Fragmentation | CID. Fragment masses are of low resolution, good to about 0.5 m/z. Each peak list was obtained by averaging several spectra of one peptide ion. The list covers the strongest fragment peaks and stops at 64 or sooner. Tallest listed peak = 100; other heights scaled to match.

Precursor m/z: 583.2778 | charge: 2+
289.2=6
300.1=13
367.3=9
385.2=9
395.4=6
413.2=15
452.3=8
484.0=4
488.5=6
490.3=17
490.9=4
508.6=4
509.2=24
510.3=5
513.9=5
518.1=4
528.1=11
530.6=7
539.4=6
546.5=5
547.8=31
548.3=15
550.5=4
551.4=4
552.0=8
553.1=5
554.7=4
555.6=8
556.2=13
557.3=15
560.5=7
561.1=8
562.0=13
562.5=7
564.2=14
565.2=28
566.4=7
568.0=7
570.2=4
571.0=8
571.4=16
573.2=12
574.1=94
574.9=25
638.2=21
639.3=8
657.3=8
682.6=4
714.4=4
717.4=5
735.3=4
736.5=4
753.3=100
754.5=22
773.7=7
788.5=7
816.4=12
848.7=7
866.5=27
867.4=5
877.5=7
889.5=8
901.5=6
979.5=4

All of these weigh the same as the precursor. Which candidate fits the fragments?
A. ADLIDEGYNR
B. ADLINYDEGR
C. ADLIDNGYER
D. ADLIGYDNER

A
b and y ions matched in the spectrum: 15 for A, 8 for B, 9 for C and 7 for D.

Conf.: 99%
Interpreted peaks: y6 753.3; precursor-18^2 574.1; y9^2 547.8; y7 866.5; y4 509.2; y5 638.2; y8^2 490.3; b4 413.2; b3 300.1; b5 528.1; a4 385.2; y3 452.3; b6 657.3; b8 877.5; y2 289.2; y7 iso1 867.4; b7 714.4; y8 979.5; y6-18 735.3